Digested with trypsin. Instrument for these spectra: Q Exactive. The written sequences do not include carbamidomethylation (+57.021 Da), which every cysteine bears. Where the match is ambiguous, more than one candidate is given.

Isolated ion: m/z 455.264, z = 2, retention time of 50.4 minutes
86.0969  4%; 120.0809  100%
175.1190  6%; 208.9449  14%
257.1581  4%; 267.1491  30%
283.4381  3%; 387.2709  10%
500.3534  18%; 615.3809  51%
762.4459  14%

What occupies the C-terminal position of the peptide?
Arginine [R].

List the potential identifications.
FFDLLVR
Posterior probability: 0.99
Other possibilities: none close

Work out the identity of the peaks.
ion	m/z
imm L/I	86.10
imm F	120.08
y1	175.12
y2-NH3	257.16
a2	267.15
y3	387.27
y4	500.35
y5	615.38
y6	762.45

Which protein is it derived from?
2-isopropylmalate synthase (leuA, A0A9R0P722), residues 58 to 64.

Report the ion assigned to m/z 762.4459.
Ion y6 is the peak at m/z 762.4459: the last 6 residues (FDLLVR), charge 1+.

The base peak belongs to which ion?
For m/z 120.0809, the assignment is imm F: the immonium ion of phenylalanine.

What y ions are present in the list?
y1, y3, y4, y5 and y6.